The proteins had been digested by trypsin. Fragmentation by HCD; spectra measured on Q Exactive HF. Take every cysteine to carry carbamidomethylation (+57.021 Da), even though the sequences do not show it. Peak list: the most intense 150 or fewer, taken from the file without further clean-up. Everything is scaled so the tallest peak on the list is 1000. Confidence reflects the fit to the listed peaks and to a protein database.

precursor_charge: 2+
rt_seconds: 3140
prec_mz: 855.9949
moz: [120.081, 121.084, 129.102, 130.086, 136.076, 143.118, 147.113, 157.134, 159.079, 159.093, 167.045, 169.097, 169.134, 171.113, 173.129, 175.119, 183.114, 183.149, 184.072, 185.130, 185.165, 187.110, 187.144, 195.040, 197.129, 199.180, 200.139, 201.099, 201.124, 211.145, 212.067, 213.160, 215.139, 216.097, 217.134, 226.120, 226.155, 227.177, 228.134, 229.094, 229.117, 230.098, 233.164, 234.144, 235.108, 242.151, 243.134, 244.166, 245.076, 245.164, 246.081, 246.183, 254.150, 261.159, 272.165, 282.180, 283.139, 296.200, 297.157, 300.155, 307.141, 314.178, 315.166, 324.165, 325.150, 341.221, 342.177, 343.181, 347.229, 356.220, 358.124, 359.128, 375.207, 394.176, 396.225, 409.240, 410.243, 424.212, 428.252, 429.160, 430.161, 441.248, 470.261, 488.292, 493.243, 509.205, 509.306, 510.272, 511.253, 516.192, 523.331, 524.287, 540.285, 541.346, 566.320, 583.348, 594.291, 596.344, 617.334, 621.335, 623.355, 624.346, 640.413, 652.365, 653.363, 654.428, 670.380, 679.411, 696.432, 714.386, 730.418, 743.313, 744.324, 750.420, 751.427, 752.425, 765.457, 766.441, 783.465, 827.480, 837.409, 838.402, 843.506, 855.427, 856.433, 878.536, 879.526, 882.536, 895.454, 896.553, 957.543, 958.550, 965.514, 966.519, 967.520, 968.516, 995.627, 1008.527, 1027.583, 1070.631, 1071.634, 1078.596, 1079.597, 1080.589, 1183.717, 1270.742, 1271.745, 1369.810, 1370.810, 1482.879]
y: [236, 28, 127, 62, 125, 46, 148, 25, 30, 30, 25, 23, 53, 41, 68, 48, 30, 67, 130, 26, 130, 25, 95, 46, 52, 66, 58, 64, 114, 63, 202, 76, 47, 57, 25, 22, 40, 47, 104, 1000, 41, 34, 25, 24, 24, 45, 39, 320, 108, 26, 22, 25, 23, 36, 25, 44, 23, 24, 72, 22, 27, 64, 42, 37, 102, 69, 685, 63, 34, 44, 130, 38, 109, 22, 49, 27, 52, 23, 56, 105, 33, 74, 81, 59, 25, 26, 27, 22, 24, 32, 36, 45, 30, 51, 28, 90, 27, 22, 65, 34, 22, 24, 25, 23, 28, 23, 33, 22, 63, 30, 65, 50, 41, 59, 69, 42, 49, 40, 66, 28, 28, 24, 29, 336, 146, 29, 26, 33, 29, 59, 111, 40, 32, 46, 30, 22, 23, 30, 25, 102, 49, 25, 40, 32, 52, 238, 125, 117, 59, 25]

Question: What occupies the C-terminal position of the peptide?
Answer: That is lysine (K).

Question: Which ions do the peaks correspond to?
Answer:
- y1, 147.113
- y2, 244.166
- y3, 375.207
- y4, 488.292
- y5, 617.334
- y6, 730.418
- y7, 843.506
- y8, 957.543
- y9, 1070.631
- y10, 1183.717
- y11, 1270.742
- y12, 1369.810
- b2, 229.094
- b3, 342.177
- b4, 441.248
- y1-18, 129.102
- y1-17, 130.086
- y2-18, 226.155
- y10-18(2+), 583.348
- b2-17, 212.067
- b3-18, 324.165
- b3-17, 325.150
- b5-18, 510.272
- b5-17, 511.253
- b6-18, 623.355
- a2, 201.099
- a3, 314.178
- int(VS-18), 169.097
- int(SL-28), 173.129
- int(SL-18), 183.114
- int(LV-28), 185.165
- int(VS), 187.110
- int(LI-28), 199.180
- int(NL-28), 200.139
- int(SL), 201.124
- int(LV), 213.160
- int(LE-28), 215.139
- int(LI), 227.177
- int(NL), 228.134
- int(LE), 243.134
- int(LIN), 341.221
- int(LLE), 356.220
- int(SLIN), 428.252
- int(NLLE), 470.261
- b2 M+1, 230.098
- b3 M+1, 343.181
- y8 M+1, 958.550
- y9 M+1, 1071.634
- y11 M+1, 1271.745
- y12 M+1, 1370.810

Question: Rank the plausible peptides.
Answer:
1. NNLVSLINLLELMPK (confident, 99%)

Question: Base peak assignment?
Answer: Peak m/z 229.094 -> b2: the first 2 residues (NN), charge 1+.

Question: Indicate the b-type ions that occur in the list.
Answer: b2, b3 and b4.

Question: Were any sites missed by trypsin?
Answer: Zero.